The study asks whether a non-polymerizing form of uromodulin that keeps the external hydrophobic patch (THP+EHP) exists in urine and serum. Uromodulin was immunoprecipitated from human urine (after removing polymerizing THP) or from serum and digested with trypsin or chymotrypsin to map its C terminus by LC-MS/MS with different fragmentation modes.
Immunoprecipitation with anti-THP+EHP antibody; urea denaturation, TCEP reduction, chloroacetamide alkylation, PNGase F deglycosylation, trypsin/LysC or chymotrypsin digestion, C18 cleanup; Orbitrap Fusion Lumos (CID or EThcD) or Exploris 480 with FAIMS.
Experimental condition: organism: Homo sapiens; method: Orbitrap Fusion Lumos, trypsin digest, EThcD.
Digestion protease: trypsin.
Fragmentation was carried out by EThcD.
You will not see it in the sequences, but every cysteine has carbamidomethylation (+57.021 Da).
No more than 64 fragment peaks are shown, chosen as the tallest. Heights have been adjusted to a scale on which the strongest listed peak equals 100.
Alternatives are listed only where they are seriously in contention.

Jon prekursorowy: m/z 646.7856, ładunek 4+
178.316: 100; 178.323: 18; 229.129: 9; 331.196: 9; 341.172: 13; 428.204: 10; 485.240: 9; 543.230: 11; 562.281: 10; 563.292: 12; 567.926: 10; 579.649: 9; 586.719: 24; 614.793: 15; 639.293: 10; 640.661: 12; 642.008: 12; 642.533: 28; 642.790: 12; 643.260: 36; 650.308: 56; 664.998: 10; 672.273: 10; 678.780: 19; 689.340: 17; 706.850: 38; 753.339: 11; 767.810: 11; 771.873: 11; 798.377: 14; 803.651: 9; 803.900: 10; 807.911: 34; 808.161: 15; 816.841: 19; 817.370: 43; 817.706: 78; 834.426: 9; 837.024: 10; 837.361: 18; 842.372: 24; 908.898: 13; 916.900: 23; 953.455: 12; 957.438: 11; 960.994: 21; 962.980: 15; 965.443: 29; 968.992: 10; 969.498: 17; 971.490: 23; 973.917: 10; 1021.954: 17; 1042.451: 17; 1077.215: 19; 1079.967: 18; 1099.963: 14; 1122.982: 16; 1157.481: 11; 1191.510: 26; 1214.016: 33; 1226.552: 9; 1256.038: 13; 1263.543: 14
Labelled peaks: y11^2 (650.31), y12^2 (706.85), b10^2 (643.26), c20^2 (1214.02), y16^2 (965.44), parent-NH3^4 (642.53), z20^2 (1191.51), b9^2 (586.72), c15^2 (916.90), c13^2 (816.84), b11^2 (678.78), c17^2 (1042.45), z17^2 (1021.95), z19^2 (1122.98), y10^2 (614.79), c18^2 (1099.96), y15^2 (908.90), c2 (341.17), parent-NH3^4 iso1 (642.79), z8 (953.46), c4 (543.23), z6 (753.34), z16^2 (957.44), c19^2 (1157.48), c5 (672.27), c3 (428.20), z5 (639.29), c16^2 (973.92), y14^3 (567.93), y8^2 (485.24)
Sequence: WHSDELDCEIACVISNHDDLR - 99%
PTMs: only the fixed ones
Formula: C107H162N32O39S2
Monoisotopic mass: 2583.1118 Da
Precursor error: +0.6 ppm
Bond coverage: 17 of 20
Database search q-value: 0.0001
Precursor neutral mass: 2583.113 Da
Order not shown by the fragments: C8-E9, C12-V13, I14-S15